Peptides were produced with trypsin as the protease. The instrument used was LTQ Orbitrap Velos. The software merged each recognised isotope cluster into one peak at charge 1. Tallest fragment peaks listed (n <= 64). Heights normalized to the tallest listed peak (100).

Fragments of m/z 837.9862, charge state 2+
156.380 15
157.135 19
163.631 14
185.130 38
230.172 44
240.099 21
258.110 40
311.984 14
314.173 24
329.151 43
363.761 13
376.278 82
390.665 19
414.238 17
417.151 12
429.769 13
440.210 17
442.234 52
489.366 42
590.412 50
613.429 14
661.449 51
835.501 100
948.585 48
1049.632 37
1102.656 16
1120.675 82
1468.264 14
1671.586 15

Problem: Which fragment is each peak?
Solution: {"y1 +K[TMT6plex]": 376.278, "y2 +L": 489.366, "y3 +T": 590.412, "y4 +A": 661.449, "y5 +C[Propionamide]": 835.501, "y6 +L": 948.585, "y7 +T": 1049.632, "y8 +A": 1120.675, "b2 +LA": 185.130, "b3 +E": 314.173, "b4 +Q": 442.234, "y8-H2O": 1102.656, "a2": 157.135, "a4": 414.238, "int EQ-H2O": 240.099, "int EQ": 258.110, "int AEQ": 329.151, "intact tag": 230.172}

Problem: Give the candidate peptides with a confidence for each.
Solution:
#1 LAEQIATLC[Propionamide]ATLK[TMT6plex] (0.99)

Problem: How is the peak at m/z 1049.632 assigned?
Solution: m/z: 1049.632 | Ion: y7 | Description: the last 7 residues (TLCATLK), charge 1+

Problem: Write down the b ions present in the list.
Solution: b2, b3 and b4.

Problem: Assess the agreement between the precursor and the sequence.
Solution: From the calculated m/z, 837.9867, an error of -0.6 ppm follows.